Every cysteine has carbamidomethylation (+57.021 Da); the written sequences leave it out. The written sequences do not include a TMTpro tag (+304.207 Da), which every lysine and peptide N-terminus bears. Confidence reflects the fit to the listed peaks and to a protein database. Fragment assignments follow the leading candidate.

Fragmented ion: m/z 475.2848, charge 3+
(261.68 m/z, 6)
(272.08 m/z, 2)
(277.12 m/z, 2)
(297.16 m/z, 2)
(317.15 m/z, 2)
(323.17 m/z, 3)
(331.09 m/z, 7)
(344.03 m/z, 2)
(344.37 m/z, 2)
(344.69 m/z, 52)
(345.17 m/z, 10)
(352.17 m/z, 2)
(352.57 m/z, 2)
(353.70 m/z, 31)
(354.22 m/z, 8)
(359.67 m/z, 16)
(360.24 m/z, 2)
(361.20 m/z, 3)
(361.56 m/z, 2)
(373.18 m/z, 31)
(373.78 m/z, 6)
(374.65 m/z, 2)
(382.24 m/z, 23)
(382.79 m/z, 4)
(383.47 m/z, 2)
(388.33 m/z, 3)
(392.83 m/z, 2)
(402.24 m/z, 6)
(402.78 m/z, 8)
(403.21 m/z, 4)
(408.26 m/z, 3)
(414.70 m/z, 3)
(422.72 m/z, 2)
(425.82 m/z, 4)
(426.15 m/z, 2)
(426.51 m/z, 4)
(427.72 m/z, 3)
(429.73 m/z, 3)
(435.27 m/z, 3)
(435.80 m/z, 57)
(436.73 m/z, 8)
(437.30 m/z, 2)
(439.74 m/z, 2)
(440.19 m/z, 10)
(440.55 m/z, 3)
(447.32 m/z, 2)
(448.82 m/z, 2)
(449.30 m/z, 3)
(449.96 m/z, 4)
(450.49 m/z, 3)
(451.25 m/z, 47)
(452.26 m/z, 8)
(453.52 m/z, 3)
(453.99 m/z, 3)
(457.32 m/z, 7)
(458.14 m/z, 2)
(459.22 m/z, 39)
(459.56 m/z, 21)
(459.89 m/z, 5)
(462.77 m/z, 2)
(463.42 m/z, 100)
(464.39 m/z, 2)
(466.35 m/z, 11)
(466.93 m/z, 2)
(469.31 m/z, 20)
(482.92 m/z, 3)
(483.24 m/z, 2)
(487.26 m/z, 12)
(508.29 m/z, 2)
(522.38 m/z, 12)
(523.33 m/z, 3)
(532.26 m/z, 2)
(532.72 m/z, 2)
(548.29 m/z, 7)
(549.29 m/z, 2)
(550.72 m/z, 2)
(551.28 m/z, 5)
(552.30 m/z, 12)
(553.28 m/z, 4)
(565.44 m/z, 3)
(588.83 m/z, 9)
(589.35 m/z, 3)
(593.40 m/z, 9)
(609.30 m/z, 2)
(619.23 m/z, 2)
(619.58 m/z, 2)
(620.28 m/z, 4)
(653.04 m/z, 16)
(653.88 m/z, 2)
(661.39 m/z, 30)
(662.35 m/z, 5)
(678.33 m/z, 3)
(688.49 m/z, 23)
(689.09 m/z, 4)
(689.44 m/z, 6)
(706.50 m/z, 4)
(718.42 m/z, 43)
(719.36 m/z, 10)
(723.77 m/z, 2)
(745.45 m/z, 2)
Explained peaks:
353.70	y4++
359.67	b4++
382.24	y5++
451.25	y1
452.26	y1 13C
469.31	p-H2O+++
548.29	b2
549.29	b2 13C
552.30	y2
553.28	y2 13C
661.39	b3
662.35	b3 13C
706.50	y4
718.42	b4
719.36	b4 13C
Proposed peptides: {"ENIGPGTK": "99%"}
Mods: only the fixed ones
Monoisotopic mass: 1422.8328 Da
Precursor mass error: -0.1 ppm
Share of listed intensity explained: 29%
Protein match: Ferrous iron transport periplasmic protein EfeO, contains peptidase-M75 domain and (Frequently) cupredoxin-like domain (KY5_2273, A0A291Q6D4)
Residues: 90-97
Protein's organism: Streptomyces formicae
Neutral mass: 1422.833 Da
Order taken from the database: E1-N2, P5-G6

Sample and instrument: Sample species: Streptomyces formicae. Conditions of this sample: material: whole-cell biomass; medium: SFM agar; time: 5 days growth. Proteins were cut into peptides with trypsin. Acquired on Orbitrap Eclipse with CID. The fragment scans are low resolution (about ±0.5 m/z).